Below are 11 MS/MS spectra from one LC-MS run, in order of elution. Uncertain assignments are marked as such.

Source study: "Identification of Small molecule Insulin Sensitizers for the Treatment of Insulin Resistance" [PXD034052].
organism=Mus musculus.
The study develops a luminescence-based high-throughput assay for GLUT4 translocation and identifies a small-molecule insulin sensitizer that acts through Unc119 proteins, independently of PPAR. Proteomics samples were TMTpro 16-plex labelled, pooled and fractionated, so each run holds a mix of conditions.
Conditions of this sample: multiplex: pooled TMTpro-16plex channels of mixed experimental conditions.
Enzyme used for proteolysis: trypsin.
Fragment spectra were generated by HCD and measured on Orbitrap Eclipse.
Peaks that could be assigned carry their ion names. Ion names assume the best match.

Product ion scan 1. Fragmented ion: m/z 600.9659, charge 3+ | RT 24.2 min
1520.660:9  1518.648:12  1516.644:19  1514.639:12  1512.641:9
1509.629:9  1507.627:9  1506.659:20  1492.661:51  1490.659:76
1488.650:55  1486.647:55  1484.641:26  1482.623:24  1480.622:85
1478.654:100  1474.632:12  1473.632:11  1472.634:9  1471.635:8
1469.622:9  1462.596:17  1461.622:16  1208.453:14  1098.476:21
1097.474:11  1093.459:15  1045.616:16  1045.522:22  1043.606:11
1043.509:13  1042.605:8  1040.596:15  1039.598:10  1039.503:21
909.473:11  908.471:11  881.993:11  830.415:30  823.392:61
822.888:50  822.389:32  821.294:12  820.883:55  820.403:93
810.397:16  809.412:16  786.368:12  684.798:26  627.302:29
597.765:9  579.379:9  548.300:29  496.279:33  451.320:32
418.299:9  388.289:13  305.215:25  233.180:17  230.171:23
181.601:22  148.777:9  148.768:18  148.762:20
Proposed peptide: not identified
Measured neutral mass: 1799.876 Da

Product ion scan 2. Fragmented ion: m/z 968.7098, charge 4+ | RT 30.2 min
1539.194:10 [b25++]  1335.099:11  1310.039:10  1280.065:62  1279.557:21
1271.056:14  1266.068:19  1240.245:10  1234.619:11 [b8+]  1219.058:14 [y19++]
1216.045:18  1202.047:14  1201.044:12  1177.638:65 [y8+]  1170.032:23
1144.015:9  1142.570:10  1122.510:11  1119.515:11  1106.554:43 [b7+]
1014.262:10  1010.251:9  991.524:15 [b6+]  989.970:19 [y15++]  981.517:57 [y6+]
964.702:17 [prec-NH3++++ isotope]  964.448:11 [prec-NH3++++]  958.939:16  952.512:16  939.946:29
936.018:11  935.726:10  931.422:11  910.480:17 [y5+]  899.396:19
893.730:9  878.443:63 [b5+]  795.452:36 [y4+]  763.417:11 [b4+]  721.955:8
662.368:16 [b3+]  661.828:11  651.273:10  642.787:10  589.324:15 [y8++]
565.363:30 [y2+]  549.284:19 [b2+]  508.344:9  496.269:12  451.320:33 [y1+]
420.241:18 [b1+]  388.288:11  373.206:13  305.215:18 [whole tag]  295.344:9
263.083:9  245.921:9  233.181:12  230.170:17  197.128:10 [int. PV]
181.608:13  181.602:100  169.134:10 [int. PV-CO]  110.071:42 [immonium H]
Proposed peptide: [TMTpro]-DELTDLDQSNVTEETPEGEEHPVADTENK[TMTpro] with a sodium ion in place of a proton (+21.982 Da); the site is not settled
Confidence: 0.90
Measured neutral mass: 3870.810 Da

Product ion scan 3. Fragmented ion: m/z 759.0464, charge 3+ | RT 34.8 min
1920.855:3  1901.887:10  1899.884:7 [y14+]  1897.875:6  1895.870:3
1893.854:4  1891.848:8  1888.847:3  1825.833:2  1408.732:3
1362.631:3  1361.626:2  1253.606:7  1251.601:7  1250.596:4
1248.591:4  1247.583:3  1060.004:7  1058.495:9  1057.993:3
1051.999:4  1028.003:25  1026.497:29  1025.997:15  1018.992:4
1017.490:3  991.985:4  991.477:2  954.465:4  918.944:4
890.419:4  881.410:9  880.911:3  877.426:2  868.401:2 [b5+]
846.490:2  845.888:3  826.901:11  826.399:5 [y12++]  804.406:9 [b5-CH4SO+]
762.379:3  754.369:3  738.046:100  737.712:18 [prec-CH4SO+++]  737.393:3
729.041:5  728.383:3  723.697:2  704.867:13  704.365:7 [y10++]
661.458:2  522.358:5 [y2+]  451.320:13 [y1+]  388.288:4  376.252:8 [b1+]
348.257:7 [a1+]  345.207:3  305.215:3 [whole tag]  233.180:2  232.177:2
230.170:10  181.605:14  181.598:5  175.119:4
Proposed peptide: [TMTpro]-AM[Oxidation]TEDGFLAVC[Carbamidomethyl]SEAK[TMTpro], carrying a sodium ion in place of a proton (+21.982 Da) at an undetermined site
Confidence: 0.30
Measured neutral mass: 2274.117 Da

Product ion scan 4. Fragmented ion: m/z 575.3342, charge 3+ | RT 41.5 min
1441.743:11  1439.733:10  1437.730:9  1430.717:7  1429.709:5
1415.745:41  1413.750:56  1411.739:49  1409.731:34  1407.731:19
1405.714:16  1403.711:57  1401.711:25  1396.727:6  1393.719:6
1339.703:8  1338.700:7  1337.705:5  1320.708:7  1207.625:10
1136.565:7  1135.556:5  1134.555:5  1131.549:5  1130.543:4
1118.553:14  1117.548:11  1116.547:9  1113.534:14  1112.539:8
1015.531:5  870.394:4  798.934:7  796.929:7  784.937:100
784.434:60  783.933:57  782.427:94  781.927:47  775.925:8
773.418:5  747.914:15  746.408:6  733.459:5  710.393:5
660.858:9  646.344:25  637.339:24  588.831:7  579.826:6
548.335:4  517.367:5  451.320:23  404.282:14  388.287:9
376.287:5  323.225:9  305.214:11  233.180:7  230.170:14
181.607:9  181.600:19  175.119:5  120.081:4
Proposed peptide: none found
Measured neutral mass: 1722.981 Da

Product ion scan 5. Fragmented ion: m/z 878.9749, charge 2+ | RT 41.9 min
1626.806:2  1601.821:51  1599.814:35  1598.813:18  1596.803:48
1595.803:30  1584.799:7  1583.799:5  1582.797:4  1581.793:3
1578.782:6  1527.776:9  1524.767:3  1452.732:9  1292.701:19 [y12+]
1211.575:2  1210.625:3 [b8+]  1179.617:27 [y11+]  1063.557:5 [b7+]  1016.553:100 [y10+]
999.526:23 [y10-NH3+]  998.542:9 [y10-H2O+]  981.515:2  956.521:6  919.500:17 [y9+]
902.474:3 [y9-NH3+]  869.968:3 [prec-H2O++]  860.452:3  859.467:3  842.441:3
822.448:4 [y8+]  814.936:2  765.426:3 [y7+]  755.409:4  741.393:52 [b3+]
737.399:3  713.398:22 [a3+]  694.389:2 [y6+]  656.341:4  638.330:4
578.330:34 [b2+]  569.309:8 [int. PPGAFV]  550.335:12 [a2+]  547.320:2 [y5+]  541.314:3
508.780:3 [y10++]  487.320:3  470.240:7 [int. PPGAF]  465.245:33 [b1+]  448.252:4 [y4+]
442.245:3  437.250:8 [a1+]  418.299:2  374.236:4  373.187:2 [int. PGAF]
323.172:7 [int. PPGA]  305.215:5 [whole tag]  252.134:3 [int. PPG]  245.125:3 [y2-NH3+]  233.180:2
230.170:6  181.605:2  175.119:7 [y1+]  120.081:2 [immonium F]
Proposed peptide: [TMTpro]-C[Carbamidomethyl]LYPPGAFVSVSR
Confidence: 0.99
Measured neutral mass: 1755.935 Da
Peptide ends: one end was not made by the enzyme
Residues the ladder does not order: S10-S12

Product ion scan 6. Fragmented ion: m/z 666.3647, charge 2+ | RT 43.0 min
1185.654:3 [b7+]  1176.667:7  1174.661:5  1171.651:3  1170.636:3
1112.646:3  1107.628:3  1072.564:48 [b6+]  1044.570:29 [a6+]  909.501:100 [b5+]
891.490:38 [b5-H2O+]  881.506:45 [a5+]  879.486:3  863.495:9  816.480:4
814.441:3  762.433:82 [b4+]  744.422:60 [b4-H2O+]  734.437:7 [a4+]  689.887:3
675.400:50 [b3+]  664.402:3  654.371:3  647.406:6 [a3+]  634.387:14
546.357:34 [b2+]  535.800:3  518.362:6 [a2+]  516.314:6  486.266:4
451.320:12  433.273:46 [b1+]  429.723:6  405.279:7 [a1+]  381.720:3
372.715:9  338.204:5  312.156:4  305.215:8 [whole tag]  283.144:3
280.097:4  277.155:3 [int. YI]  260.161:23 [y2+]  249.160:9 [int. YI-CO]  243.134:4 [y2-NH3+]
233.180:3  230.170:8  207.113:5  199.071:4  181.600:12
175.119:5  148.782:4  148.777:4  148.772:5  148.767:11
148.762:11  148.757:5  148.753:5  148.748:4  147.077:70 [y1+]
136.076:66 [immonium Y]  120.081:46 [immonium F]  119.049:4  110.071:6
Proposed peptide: [TMTpro]-QLESFYIQ
Confidence: 0.99
Measured neutral mass: 1330.715 Da
Peptide ends: one end was not made by the enzyme
Residues the ladder does not order: none

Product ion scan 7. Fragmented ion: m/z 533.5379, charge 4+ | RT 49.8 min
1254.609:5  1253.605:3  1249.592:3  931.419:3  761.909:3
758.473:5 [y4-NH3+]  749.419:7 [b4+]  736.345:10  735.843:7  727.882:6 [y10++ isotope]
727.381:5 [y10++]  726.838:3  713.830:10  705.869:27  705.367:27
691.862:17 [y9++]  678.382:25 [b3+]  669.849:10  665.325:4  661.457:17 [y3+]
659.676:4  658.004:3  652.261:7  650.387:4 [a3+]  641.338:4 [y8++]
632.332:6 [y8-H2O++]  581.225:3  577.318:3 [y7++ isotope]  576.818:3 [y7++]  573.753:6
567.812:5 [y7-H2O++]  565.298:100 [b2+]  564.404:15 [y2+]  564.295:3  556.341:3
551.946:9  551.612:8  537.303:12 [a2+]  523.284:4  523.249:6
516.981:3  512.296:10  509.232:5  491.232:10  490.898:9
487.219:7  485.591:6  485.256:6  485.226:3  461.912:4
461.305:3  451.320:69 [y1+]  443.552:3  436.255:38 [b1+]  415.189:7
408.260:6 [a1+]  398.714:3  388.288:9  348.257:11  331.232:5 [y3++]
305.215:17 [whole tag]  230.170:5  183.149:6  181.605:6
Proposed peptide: [TMTpro]-MEIATEEPLNPIK[TMTpro] with a calcium ion in place of two protons (+37.947 Da) (unlocalised)
Confidence: 0.90
Measured neutral mass: 2130.122 Da

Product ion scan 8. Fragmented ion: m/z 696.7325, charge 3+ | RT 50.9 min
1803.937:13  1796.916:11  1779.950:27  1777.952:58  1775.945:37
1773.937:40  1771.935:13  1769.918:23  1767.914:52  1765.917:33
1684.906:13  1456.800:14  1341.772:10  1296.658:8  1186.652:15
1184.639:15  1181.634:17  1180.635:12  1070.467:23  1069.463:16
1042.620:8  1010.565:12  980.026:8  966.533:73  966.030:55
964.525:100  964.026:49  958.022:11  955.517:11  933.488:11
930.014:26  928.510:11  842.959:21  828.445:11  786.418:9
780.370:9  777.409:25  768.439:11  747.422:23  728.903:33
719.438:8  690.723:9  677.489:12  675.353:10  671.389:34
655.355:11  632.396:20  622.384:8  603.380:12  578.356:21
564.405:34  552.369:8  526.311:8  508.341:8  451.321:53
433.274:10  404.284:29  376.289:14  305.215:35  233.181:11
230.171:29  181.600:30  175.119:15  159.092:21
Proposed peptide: unassigned
Measured neutral mass: 2087.176 Da

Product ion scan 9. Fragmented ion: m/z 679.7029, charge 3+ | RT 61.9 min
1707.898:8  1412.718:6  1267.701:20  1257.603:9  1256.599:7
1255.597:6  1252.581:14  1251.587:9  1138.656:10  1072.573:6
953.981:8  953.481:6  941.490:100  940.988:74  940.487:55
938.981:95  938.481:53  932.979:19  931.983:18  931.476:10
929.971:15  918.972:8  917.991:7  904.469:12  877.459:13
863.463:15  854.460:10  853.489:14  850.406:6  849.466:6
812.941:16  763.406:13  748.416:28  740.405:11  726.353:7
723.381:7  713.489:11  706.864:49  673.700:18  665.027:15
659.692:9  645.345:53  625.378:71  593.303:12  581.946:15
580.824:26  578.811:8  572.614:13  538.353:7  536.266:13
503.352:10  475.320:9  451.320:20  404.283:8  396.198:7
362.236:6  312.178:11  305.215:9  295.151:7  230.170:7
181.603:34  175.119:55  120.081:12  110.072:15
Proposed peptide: unidentified
Measured neutral mass: 2036.087 Da

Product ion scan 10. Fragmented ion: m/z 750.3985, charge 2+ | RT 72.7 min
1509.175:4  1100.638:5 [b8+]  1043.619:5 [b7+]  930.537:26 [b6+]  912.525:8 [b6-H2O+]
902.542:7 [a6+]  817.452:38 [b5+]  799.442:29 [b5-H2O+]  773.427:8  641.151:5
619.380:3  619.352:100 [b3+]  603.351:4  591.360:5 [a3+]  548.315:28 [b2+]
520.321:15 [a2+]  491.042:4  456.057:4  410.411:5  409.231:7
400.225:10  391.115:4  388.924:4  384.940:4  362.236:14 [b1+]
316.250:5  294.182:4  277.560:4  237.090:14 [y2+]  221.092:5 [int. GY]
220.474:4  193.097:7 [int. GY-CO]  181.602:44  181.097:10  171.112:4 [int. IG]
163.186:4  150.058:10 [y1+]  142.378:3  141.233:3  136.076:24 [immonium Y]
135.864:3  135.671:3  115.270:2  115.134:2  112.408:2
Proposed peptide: [TMTpro]-GWAPTLIGYSM
Confidence: 0.99
Measured neutral mass: 1498.782 Da
Peptide ends: one end was not made by the enzyme
Residues the ladder does not order: P4-T5

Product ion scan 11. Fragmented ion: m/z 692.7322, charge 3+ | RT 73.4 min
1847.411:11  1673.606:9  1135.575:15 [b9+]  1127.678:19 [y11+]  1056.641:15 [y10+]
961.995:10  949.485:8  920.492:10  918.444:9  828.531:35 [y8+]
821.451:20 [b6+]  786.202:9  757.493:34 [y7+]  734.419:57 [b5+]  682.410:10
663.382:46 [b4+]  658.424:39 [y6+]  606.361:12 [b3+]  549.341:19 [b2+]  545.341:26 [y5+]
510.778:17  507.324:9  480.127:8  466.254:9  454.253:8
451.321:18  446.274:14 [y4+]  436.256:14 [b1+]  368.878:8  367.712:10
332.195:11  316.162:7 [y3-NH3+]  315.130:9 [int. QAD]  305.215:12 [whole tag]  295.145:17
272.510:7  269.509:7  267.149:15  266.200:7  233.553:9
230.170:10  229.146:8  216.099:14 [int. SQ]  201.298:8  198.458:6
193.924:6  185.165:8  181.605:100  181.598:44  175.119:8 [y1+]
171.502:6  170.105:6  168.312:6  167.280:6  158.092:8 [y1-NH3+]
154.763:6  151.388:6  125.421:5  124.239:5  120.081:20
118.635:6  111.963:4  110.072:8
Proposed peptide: [TMTpro]-MIGGASQADLAVLVISAR
Confidence: 0.99
Measured neutral mass: 2075.175 Da
Peptide ends: one end was not made by the enzyme
Residues the ladder does not order: I15-A17